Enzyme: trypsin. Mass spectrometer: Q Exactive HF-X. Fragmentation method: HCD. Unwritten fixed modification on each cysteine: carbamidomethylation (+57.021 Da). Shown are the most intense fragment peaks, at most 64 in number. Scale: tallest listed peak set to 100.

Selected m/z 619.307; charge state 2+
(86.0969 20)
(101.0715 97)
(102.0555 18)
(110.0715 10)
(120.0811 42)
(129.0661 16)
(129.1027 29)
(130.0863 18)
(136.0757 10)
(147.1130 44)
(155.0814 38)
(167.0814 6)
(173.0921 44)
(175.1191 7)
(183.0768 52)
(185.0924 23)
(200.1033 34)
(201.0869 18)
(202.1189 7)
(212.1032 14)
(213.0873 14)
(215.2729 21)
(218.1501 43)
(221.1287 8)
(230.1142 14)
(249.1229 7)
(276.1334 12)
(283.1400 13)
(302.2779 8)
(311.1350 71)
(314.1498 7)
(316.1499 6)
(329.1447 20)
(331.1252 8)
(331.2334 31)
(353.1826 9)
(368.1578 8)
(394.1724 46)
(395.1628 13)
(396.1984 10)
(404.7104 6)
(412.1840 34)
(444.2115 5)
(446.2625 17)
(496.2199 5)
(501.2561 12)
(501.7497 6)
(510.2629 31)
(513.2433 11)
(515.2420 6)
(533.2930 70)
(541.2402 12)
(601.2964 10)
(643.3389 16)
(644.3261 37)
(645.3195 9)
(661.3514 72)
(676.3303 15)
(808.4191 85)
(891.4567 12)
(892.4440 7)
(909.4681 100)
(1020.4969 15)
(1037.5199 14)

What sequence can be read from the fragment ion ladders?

The precursor's neutral mass is 1236.599 Da, given m/z 619.307 and charge 2+.

y series, read from the C-terminus, starting from water plus a proton (19.018):
y1 147.1130: +128.0952 = K
y2 218.1501: +71.0371 = A
y3 331.2334: +113.0833 = L/I
y4 446.2625: +115.0291 = D
y5 533.2930: +87.0305 = S
y6 661.3514: +128.0584 = Q
y7 808.4191: +147.0677 = F
y8 909.4681: +101.0490 = T
y9 1037.5199: +128.0518 = Q
Subtracting the last y ion from MH+: 200.09 = a gap consistent with A + E

b series | from N-terminus | start H+ (1.007):
b2 201.0869: +200.0796 = a gap consistent with A + E
b3 329.1447: +128.0578 = Q

Reading, N- to C-terminus: [200.0796]QTFQSDLAK (unresolved stretches are given as masses). L is written for L/I.

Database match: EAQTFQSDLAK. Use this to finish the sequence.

200.0796: EA, 200.080 by calculation
The whole peptide comes to 1236.599 Da, against 1236.599 measured.

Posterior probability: 0.99
Ion assignments: 147.11 = y1 +K, 218.15 = y2 +A, 331.23 = y3 +L, 446.26 = y4 +D, 533.29 = y5 +S, 661.35 = y6 +Q, 808.42 = y7 +F, 404.71 = y7++, 909.47 = y8 +T, 1037.52 = y9 +Q, 201.09 = b2 +EA, 329.14 = b3 +Q, 129.10 = y1-H2O, 130.09 = y1-NH3, 643.34 = y6-H2O, 644.33 = y6-NH3, 396.20 = y7-NH3++, 891.46 = y8-H2O, 892.44 = y8-NH3, 1020.50 = y9-NH3, 510.26 = y9-H2O++, 183.08 = b2-H2O, 311.14 = b3-H2O, 412.18 = b4-H2O, 102.06 = a1, 173.09 = a2, 200.10 = int. AQ, 202.12 = int. QT-CO, 212.10 = int. QT-H2O, 221.13 = int. TF-CO, 230.11 = int. QT, 249.12 = int. TF, 276.13 = int. FQ, 316.15 = int. SDL, 331.13 = int. QSD, 444.21 = int. QSDL, 86.10 = immonium L/I, 101.07 = immonium Q, 120.08 = immonium F